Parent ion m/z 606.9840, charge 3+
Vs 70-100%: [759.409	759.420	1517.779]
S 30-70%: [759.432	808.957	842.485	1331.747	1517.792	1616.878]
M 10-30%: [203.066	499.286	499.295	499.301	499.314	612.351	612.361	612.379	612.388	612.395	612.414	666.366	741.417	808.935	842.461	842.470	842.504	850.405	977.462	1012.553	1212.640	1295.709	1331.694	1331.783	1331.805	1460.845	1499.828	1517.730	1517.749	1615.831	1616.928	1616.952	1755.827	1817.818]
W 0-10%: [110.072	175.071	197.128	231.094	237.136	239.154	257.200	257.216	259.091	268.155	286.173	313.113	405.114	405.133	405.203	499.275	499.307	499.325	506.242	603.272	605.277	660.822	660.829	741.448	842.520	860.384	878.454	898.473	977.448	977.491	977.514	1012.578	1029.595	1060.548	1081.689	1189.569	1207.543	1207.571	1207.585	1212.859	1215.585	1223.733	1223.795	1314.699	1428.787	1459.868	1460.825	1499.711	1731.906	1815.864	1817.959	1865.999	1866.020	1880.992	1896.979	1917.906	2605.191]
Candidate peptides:
#1 SDVGEYRAVTELGRPVA, confident
Modified residues: none
Theoretical neutral mass: 1817.9272 Da
Precursor mass error: +1.6 ppm
Explained intensity: 31%
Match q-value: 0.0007
Observed mass: 1817.930 Da
What each peak is: {"175.071": "a2", "203.066": "b2", "286.173": "y3", "499.301": "y5", "506.242": "GEYR internal", "612.379": "y6", "660.822": "b12 2+", "666.366": "y12 2+", "741.417": "y7", "759.409": "y14 2+", "808.935": "y15 2+", "842.470": "y8", "860.384": "b8-H2O", "977.462": "b9", "1012.578": "y10", "1189.569": "b11-H2O", "1207.571": "b11", "1314.699": "y12-NH3", "1331.747": "y12", "1460.825": "y13", "1499.828": "y14-H2O", "1517.792": "y14", "1616.878": "y15", "1731.906": "y16"}

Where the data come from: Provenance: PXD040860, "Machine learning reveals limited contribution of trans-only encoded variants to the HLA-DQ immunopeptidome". This sample is of Homo sapiens origin. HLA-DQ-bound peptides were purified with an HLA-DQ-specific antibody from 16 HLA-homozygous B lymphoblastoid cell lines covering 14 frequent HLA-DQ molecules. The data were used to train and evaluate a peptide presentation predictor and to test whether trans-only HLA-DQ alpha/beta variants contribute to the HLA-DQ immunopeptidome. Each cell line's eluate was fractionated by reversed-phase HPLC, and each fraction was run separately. The sample: run type: fraction series; strain: IHW09075; material: HLA-homozygous B lymphoblastoid cells; medium: RPMI with 15% fetal bovine serum and sodium pyruvate; extract: HLA-DQ-bound peptides (SPVL3 antibody affinity eluate); fraction: RP-HPLC fraction 21. No protease digestion was performed before the peptides were measured. Measurements were performed with TripleTOF 5600 as the instrument.